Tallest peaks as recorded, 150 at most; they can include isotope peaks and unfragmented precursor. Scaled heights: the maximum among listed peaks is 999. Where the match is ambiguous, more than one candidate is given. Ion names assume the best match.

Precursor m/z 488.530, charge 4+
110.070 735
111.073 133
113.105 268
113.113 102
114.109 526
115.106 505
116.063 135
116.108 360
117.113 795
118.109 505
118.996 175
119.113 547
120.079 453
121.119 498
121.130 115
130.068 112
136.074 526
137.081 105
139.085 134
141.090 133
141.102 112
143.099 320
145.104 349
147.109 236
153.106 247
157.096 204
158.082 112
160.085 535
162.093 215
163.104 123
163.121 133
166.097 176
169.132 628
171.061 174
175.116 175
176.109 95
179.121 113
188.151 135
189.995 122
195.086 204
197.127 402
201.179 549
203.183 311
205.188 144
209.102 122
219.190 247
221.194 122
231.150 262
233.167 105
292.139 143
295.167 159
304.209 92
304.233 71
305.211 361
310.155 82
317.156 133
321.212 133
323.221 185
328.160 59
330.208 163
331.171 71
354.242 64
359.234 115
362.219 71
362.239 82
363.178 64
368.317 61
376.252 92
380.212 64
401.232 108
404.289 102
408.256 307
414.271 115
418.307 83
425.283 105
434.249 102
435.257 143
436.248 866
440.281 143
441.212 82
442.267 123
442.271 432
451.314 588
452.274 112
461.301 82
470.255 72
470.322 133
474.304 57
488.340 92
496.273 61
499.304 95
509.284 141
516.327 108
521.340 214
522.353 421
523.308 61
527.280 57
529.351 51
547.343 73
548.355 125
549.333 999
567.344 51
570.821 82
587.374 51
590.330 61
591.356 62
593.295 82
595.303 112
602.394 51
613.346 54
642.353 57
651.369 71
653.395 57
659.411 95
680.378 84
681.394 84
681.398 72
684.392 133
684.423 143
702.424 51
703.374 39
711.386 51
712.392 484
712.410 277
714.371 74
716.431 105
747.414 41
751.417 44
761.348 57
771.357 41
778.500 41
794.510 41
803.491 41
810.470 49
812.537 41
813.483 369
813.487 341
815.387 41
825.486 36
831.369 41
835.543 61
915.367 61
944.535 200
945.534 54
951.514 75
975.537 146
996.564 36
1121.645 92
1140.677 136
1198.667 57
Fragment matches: 451.314 y1+ +K[+304.2054]; 522.353 y2+ +A; 659.411 y3+ +H; 330.208 y3++; 716.431 y4+ +G; 813.487 y5+ +P; 944.535 y6+ +M; 570.821 y8++ +PV; 436.248 b1+ +[+304.2054]-M; 549.333 b2+ +L; 712.392 b3+ +Y; 408.256 a1+; 521.340 a2+; 684.392 a3+; 292.139 int. PGH; 110.070 imm. H; 136.074 imm. Y; 305.211 intact tag; 113.105 tag reporter; 113.113 tag reporter; 114.109 tag reporter; 115.106 tag reporter; 116.108 tag reporter; 117.113 tag reporter; 118.109 tag reporter; 119.113 tag reporter; 121.119 tag reporter; 111.073 imm. H M+1; 945.534 y6+ M+1
Match: [+304.2054]-MLYVPVMPGHAK[+304.2054]
Confidence: 99%
Molecular formula: C76[13C]14H147N21[15N]2O20S2
Monoisotopic mass: 1950.1045 Da
Share of listed intensity explained: 41%
Backbone bonds with an ion: 10 of 11
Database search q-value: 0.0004
Source protein: Ubiquitin-like modifier-activating enzyme 6 (Uba6, Q8C7R4)
Residues: 992-1003
Taxon: Mus musculus

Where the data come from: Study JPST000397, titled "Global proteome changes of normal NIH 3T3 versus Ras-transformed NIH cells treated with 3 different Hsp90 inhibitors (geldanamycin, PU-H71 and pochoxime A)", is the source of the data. The sample originates from Mus musculus. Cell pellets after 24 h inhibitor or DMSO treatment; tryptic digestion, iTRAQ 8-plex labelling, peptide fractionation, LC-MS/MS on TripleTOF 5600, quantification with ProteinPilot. The digest was prepared with trypsin. Instrument for these spectra: TripleTOF 5600.